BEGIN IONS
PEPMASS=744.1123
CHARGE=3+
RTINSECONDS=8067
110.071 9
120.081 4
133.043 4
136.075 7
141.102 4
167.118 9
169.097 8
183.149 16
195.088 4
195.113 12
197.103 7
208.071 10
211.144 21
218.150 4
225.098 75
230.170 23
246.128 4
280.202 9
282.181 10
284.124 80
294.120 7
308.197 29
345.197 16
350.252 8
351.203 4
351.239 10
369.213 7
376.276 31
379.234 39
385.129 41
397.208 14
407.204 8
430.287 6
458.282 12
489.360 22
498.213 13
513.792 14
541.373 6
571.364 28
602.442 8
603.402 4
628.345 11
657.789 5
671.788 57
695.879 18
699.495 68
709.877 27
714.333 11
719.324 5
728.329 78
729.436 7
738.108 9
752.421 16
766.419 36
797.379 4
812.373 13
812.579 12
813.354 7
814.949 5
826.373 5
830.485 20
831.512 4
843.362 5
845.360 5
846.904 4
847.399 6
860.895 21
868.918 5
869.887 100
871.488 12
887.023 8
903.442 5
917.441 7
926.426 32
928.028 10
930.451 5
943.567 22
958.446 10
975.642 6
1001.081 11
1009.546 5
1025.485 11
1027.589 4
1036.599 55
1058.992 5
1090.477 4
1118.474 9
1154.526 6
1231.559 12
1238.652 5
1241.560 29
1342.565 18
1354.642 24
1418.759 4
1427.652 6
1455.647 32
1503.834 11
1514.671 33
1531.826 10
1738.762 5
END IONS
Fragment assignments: y1 +K(tmt) (376.276); y2 +L (489.360); y3 +L (602.442); y4 +P (699.495); y4^2 (350.252); y5 +L (812.579); y6 +Y (975.642); y12^2 (830.485); y13^2 +L (887.023); y14^2 +L (943.567); b1 +(tmt)-D (345.197); b2 +L (458.282); b3 +L (571.364); b7^2 (513.792); b9^2 +TQ (628.345); b10^2 +Y (709.877); b11 +L (1531.826); b11^2 (766.419); b12^2 +P (814.949); b13^2 +L (871.488); b14^2 +L (928.028); y10-H2O^2 (729.436); b7-NH3 (1009.546); b9-NH3 (1238.652); a2 (430.287); a11 (1503.834); parent-H2O^3 (738.108); imm(Y) (136.075); cleaved tag (230.170)
Interpretation: (tmt)-DLLPSRDTQYLPLLK(tmt)
Chance of being right: 99%
Mods: a TMT 6/10/11-plex tag on the N-terminus and a TMT 6/10/11-plex tag on K15 | Elemental formula: C97[13C]8H174N22[15N]2O28 | Monoisotopic mass: 2229.3138 Da | Precursor error: +0.5 ppm | Intensity explained: 28% | Measured neutral mass: 2229.315 Da

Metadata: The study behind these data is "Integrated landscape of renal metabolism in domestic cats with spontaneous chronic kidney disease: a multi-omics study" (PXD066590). Species sampled: Felis catus. Conditions of this sample: material: kidney medulla. Digestion protease: trypsin. Run on Orbitrap Fusion Lumos.